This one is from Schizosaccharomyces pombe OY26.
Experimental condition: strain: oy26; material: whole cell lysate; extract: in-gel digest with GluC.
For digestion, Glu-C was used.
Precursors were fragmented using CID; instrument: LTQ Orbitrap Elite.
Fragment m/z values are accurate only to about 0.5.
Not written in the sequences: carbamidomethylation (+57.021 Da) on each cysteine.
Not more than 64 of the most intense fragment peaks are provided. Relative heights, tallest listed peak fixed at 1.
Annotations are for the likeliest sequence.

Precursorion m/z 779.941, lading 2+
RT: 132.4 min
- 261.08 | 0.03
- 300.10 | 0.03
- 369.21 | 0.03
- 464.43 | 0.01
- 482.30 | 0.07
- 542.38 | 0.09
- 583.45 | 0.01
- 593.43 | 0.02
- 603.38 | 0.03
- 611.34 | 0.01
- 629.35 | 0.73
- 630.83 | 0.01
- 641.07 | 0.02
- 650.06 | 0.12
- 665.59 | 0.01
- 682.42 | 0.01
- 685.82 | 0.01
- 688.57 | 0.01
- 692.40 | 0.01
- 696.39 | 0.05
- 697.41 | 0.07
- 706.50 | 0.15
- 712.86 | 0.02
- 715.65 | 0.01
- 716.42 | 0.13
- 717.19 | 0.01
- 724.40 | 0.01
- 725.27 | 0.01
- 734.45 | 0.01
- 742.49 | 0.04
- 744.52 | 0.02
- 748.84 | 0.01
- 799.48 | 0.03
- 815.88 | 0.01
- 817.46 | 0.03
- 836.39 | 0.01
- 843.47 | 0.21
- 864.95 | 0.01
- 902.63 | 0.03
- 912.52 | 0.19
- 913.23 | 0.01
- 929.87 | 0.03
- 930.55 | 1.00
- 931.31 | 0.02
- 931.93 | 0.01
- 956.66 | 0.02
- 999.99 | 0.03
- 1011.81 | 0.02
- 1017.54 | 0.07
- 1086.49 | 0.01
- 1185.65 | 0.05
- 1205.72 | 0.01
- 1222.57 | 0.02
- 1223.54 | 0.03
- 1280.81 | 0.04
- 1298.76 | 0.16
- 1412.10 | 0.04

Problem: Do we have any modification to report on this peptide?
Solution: Modifications to report: none.

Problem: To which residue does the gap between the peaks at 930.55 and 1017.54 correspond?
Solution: A difference of 86.99 is observed; it matches serine (S), residue mass 87.03.

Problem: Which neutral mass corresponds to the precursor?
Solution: Taking the proton mass 1.00728 off the m/z and then multiplying by 2 gives 1557.867 Da.

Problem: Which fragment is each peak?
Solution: y2 (261.08), y5 (542.38), y6 (629.35), y7 (742.49), y8 (843.47), b6 (603.38), b7 (716.42), b8 (817.46), b9 (930.55), b10 (1017.54), b12 (1185.65), b13 (1298.76), b8-H2O (799.48), b9-H2O (912.52), b13-H2O (1280.81), a9 (902.63)

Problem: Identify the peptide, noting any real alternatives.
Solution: {"LAGVDFLTISPALLE": 0.99}

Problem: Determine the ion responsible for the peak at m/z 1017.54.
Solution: m/z 1017.54: b10, the first 10 residues (LAGVDFLTIS), charge 1+.

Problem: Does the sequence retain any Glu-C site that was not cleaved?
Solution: No site was missed.

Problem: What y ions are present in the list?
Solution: y2, y5, y6, y7 and y8.